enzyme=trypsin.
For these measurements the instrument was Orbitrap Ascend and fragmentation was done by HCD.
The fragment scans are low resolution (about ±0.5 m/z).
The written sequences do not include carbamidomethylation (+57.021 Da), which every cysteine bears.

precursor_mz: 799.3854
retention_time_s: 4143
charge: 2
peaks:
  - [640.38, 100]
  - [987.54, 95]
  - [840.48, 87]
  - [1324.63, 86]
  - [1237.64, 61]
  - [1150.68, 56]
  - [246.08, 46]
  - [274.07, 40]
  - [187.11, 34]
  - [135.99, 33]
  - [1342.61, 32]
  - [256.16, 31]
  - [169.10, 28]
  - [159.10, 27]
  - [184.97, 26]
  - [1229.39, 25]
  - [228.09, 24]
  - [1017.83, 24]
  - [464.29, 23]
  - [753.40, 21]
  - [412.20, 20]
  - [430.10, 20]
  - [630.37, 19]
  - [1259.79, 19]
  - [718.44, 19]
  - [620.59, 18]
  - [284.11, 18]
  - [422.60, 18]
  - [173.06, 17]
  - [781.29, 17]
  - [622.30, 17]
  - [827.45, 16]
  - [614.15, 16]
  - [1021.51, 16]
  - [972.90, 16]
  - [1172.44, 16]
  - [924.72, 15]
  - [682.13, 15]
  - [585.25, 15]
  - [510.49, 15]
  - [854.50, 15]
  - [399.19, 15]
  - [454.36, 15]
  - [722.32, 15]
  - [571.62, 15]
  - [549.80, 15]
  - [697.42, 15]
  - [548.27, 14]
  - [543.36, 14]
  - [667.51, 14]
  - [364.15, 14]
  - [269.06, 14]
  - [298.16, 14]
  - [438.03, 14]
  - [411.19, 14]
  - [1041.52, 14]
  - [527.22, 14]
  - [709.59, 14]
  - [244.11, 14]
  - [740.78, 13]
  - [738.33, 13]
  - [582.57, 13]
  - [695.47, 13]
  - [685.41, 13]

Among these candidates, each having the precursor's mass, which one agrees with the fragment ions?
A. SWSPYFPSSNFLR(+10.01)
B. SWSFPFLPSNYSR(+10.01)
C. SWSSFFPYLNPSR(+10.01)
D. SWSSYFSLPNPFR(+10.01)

The peptide is SWSSYFSLPNPFR(+10.01) (D).

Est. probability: 0.99
Identified fragments: 135.99 -> imm. Y, 159.10 -> imm. W, 246.08 -> a2, 256.16 -> b2-H2O, 274.07 -> b2, 411.19 -> y3-H2O, 412.20 -> y3-NH3, 430.10 -> b4-H2O, 543.36 -> y4, 622.30 -> y5-H2O, 640.38 -> y5, 753.40 -> y6, 827.45 -> b7-H2O, 840.48 -> y7, 987.54 -> y8, 1150.68 -> y9, 1237.64 -> y10, 1324.63 -> y11